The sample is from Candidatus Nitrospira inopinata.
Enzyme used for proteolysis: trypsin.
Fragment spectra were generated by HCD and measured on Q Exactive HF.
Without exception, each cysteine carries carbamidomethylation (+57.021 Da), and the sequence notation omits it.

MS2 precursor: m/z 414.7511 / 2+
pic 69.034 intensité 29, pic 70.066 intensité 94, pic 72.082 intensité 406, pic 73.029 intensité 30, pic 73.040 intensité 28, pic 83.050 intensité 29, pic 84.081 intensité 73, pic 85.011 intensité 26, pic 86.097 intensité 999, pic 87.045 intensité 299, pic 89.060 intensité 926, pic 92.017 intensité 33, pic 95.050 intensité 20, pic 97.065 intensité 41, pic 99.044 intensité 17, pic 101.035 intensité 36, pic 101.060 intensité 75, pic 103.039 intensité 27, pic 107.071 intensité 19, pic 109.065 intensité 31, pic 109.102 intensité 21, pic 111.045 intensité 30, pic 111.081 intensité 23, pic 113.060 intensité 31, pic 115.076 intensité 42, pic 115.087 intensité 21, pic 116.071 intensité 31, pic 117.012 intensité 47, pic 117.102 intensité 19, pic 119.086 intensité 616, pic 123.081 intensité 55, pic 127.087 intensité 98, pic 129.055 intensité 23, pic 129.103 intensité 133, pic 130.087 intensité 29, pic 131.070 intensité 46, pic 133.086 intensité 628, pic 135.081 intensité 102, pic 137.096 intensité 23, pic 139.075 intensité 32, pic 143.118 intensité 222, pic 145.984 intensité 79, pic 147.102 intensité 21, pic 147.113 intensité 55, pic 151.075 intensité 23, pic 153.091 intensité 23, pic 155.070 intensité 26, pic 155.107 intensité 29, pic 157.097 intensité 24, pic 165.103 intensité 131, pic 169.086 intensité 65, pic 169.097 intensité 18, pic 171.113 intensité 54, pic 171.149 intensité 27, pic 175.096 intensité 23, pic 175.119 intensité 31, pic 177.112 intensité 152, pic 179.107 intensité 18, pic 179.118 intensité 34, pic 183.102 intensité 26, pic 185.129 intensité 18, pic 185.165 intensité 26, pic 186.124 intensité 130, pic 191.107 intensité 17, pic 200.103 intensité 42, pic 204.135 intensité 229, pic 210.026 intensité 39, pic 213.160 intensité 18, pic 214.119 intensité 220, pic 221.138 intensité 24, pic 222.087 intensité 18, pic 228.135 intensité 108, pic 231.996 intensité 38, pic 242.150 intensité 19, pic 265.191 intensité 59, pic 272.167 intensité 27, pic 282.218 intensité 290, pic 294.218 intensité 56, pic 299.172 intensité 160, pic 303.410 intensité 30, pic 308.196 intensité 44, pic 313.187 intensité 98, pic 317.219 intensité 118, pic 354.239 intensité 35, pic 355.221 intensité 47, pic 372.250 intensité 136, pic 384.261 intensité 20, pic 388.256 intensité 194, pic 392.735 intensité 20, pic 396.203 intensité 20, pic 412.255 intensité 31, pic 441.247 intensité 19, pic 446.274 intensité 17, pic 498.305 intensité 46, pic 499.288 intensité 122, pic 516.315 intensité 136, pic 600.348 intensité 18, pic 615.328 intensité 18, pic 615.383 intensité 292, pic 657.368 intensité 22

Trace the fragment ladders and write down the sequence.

The uncharged mass of the precursor at m/z 414.7511 (2+) is 827.488 Da.

Reading the y ions from the C-terminus, with water plus a proton (19.018) as the start:
y1 147.113: +128.095 = K
y2 204.135: +57.022 = G
y3 317.219: +113.084 = L/I
y4 388.256: +71.037 = A
y5 516.315: +128.059 = Q
y6 615.383: +99.068 = V
MH+ exceeds the last y ion by 213.11, corresponding to a mass that would fit G + R, or N + V

Starting from a proton (1.007), the b series reads from the N-terminus:
b1 101.035: +100.028 = G with the terminal +43.01
b2 214.119: +113.084 = L/I
b3 313.187: +99.068 = V
b4 441.247: +128.060 = Q

Sequence matched: [Carbamyl]-GIVQAIGK (theoretical mass 827.487 Da). Caveat: nothing in these steps tells L from I.

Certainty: highly likely, 85%
Labelled peaks: 147.113 [y1]; 204.135 [y2]; 317.219 [y3]; 388.256 [y4]; 516.315 [y5]; 615.383 [y6]; 308.196 [y6^2+]; 101.035 [b1]; 214.119 [b2]; 313.187 [b3]; 441.247 [b4]; 129.103 [y1-18]; 130.087 [y1-17]; 499.288 [y5-17]; 73.040 [a1]; 186.124 [a2]; 242.150 [internal AIG]; 299.172 [internal VQA]; 412.255 [internal IVQA]; 72.082 [Imm-V]; 84.081 [Imm-K-17]; 86.097 [Imm-L/I]